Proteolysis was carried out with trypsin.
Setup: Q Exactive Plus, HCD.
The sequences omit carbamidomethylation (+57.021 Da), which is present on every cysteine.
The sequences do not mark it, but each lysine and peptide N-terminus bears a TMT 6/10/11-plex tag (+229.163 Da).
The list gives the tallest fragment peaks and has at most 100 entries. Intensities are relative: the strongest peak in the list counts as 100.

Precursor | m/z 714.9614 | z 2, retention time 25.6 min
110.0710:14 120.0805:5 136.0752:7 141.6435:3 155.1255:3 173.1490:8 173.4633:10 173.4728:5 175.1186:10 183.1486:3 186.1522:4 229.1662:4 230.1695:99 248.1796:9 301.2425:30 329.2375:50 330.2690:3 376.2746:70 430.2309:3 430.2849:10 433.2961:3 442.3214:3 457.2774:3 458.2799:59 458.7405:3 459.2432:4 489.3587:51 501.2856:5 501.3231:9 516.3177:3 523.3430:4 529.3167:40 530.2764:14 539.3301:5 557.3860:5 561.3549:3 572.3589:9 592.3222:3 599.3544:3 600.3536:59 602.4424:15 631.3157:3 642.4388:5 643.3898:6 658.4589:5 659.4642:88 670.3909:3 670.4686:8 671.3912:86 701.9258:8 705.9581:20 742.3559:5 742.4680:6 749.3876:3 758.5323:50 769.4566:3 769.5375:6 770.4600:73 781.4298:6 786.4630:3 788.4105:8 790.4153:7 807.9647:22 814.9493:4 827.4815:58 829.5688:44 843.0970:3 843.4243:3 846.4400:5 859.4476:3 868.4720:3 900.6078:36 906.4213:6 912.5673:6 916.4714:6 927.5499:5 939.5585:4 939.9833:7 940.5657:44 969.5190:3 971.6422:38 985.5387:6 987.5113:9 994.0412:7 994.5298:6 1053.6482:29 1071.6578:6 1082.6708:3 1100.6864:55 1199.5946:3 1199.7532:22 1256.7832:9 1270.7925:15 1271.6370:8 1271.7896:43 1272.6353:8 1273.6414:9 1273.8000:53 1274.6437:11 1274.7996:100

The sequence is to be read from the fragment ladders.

Precursor (2+) at m/z 714.9614: neutral mass 1427.908 Da.

y series, read from the C-terminus, starting from water plus a proton (19.018):
y1 376.2746: +357.2568 = K(+229.16)
y2 489.3587: +113.0841 = L/I
y3 602.4424: +113.0837 = L/I
y4 659.4642: +57.0218 = G
y5 758.5323: +99.0681 = V
y6 829.5688: +71.0365 = A
y7 900.6078: +71.0390 = A
y8 971.6422: +71.0344 = A
y9 1100.6864: +129.0442 = E
From the last y ion to the whole peptide (MH+): 328.23 = V with the terminal +229.16

b ladder, starting at 1.007 for a proton, read from the N-terminus:
b1 329.2375: +328.2302 = V with the terminal +229.16
b2 458.2799: +129.0424 = E
b3 529.3167: +71.0368 = A
b4 600.3536: +71.0369 = A
b5 671.3912: +71.0376 = A
b6 770.4600: +99.0688 = V
b7 827.4815: +57.0215 = G
b8 940.5657: +113.0842 = L/I
b9 1053.6482: +113.0825 = L/I
Between the last b ion and the whole peptide (MH+ - H2O): 357.26 = K(+229.16)

The peptide assignment is VEAAAVGILK, for which the calculated mass is 1427.912 Da. Telling L from I takes more than these masses.

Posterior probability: 0.99
Peak identities:
230.1695  intact tag
301.2425  a1+
329.2375  b1+
376.2746  y1+
430.2849  a2+
458.2799  b2+
489.3587  y2+
501.3231  a3+
529.3167  b3+
572.3589  a4+
600.3536  b4+
602.4424  y3+
642.4388  y4-NH3+
659.4642  y4+
671.3912  b5+
705.9581  prec-H2O++
742.4680  a6+
758.5323  y5+
770.4600  b6+
827.4815  b7+
829.5688  y6+
900.6078  y7+
912.5673  a8+
940.5657  b8+
971.6422  y8+
1053.6482  b9+
1082.6708  y9-H2O+
1100.6864  y9+